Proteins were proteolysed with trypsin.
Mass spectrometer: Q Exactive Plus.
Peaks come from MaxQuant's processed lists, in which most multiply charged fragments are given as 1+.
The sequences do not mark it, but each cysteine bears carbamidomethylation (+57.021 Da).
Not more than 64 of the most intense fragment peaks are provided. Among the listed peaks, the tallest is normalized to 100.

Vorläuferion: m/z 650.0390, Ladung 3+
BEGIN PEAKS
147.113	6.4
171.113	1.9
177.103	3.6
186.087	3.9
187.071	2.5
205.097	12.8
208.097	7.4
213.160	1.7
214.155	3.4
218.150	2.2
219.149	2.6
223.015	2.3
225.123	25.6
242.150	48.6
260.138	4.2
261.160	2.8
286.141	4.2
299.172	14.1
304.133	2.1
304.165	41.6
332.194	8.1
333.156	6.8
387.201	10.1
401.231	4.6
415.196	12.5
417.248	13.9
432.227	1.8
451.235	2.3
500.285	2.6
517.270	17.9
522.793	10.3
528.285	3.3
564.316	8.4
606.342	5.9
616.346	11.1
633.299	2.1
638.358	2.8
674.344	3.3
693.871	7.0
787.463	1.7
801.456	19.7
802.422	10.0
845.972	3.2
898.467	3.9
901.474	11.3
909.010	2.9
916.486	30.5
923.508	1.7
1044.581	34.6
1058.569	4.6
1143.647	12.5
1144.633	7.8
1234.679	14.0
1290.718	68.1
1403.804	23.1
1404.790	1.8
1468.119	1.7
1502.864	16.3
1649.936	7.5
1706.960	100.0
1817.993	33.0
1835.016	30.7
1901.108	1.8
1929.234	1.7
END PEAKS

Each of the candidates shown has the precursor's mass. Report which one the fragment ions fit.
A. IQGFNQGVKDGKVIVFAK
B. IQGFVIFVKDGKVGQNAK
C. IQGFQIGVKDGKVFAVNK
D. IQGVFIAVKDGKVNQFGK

Candidate B, IQGFVIFVKDGKVGQNAK.

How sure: 0.99
Fragment annotation: 147.113 = y1, 177.103 = int(GF-CO), 186.087 = int(QG), 205.097 = int(GF), 213.160 = int(VI), 214.155 = a2, 218.150 = y2, 225.123 = b2-NH3, 242.150 = b2, 261.160 = int(IF), 299.172 = b3, 304.165 = int(GFV), 332.194 = y3, 333.156 = int(QGF), 401.231 = y8²⁺, 417.248 = int(GFVI), 432.227 = int(QGFV), 517.270 = y5, 522.793 = y10²⁺, 528.285 = b5-NH3, 616.346 = y6, 801.456 = y8, 898.467 = y9-H2O, 909.010 = y17-H2O²⁺, 916.486 = y9, 1044.581 = y10, 1143.647 = y11, 1290.718 = y12, 1403.804 = y13, 1502.864 = y14, 1649.936 = y15, 1706.960 = y16, 1817.993 = y17-NH3, 1835.016 = y17